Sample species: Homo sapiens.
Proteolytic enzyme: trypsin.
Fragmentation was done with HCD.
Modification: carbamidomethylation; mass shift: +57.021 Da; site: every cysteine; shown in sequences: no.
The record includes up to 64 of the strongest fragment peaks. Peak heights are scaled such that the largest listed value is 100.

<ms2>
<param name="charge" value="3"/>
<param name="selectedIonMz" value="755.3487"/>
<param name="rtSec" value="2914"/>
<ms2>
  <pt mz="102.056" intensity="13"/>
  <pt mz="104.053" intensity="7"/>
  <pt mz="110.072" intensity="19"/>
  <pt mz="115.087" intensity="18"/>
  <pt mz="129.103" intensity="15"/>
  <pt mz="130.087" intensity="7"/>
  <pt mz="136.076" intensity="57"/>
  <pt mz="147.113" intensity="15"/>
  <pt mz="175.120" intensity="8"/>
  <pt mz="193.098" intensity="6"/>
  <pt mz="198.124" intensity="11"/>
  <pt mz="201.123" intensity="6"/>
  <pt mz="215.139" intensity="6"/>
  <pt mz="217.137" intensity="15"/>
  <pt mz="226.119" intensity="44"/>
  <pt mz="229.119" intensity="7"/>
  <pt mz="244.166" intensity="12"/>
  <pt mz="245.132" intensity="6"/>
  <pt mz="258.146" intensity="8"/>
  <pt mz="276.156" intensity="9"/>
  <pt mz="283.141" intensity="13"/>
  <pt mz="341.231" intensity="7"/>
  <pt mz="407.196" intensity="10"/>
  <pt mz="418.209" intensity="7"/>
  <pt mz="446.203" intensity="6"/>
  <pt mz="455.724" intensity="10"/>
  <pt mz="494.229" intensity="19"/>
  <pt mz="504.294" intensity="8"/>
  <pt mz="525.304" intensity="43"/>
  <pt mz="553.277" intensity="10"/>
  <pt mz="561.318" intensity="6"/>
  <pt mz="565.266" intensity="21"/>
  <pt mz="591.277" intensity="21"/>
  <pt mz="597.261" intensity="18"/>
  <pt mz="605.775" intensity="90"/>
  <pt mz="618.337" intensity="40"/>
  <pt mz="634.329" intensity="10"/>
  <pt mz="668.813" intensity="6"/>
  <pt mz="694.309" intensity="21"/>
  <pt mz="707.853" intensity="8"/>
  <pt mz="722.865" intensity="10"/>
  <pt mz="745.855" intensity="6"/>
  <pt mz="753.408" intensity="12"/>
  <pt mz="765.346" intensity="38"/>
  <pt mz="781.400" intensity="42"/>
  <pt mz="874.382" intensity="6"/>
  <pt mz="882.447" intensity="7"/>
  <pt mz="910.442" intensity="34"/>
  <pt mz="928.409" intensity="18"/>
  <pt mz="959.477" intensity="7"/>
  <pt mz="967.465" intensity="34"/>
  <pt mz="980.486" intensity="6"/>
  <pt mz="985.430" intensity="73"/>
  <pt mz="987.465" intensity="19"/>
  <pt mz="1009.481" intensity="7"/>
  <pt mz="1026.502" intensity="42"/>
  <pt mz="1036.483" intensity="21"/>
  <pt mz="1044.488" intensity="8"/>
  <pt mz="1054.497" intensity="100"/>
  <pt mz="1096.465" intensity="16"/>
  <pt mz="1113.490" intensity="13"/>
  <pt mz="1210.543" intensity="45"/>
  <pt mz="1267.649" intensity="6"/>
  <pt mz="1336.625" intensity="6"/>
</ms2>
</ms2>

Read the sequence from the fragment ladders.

Since the precursor at m/z 755.3487 has charge 3+, its neutral mass is 2263.024 Da.

y ladder (C-terminus first), start = water + proton (19.018):
y1 147.113: +128.095 = K
y2 276.156: +129.043 = E
y3 407.196: +131.040 = M
y4 494.229: +87.033 = S
y5 565.266: +71.037 = A
y6 694.309: +129.043 = E
y7 765.346: +71.037 = A
y8 928.409: +163.063 = Y
y9 985.430: +57.021 = G
y10 1113.490: +128.060 = Q
y11 1210.543: +97.053 = P
Subtracting the last y ion from MH+: 1053.49 = unidentified residues

b series (read from the N-terminus; start 1.007, a proton):
b? 341.231: +340.224 = unidentified residues
b? 504.294: +163.063 = Y
b? 561.318: +57.024 = G
b? 618.337: +57.019 = G
b? 781.400: +163.063 = Y
b? 910.442: +129.042 = E
b? 967.465: +57.023 = G
b? 1054.497: +87.032 = S
b? 1336.625: +282.128 = unidentified residues

That gives (340.224 Da)YGGYEGSPQGYAEASMEK; these steps do not settle the rest.

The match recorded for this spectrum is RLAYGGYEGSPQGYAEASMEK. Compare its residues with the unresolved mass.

340.224 = RLA (calculated 340.222)
Total: 2263.022 Da calculated, 2263.024 Da from the precursor.

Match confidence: confident
Peak labels: imm(E) (102.056), imm(M) (104.053), y1-18 (129.103), y1-17 (130.087), imm(Y) (136.076), y1 (147.113), int. PQ-28 (198.124), int. PQ (226.119), y2-18 (258.146), y2 (276.156), int. PQG (283.141), b3 (341.231), y3 (407.196), int. PQGY (446.203), b8(2+) (455.724), y4 (494.229), b4 (504.294), b5 (561.318), y5 (565.266), y11-17(2+) (597.261), y11(2+) (605.775), b6 (618.337), b13(2+) (668.813), y6 (694.309), a7 (753.408), y7 (765.346), b7 (781.400), a8 (882.447), b8 (910.442), y8 (928.409), b9 (967.465), y9 (985.430), a10 (1026.502), b10-18 (1036.483), b10 (1054.497), y10-17 (1096.465), y10 (1113.490), y11 (1210.543), b13 (1336.625)